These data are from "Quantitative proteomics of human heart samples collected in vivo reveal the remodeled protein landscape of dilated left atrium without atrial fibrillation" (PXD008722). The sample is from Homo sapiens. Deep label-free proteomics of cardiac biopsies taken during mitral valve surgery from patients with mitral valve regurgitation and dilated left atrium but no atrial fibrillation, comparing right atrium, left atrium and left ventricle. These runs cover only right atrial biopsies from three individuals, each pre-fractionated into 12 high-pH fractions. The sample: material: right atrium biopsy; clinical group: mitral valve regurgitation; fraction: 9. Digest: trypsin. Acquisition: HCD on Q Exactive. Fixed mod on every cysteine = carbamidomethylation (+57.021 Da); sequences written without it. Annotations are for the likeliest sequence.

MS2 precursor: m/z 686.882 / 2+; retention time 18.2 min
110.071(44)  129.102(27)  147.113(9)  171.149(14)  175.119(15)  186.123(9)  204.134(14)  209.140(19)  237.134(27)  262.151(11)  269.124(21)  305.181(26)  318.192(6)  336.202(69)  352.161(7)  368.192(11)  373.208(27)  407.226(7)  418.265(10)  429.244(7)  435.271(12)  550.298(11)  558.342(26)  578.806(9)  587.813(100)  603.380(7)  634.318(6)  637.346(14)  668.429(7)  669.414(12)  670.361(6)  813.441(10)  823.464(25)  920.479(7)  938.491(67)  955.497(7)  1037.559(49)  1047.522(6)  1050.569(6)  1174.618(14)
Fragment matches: y11^2 587.813, b3 336.202, y9 938.491, y10 1037.559, H immonium 110.071, int VH 237.134, y1-H2O 129.102, y3 305.181, y8 823.464, int VH-CO 209.140, y11 1174.618, a2 171.149, y2 204.134, y12^2 637.346, b4 435.271, b5 550.298, y4 418.265, y11-H2O^2 578.806, y1 147.113, y2-H2O 186.123, y6 603.380, int HVN(+0.98) 352.161, b9 955.497, y9-H2O 920.479, b3-H2O 318.192, b10-H2O 1050.569
Rank 1: VVHVN(+0.98)GYGKITGK
Estimated probability: 99%
PTMs: deamidation on N5; Chemical formula: C62H101N17O18; Matched intensity: 78%; Bonds covered: 10 of 12; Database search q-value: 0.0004; Protein: Dihydrolipoyl dehydrogenase, mitochondrial (DLD, P09622); Position in protein: 147-159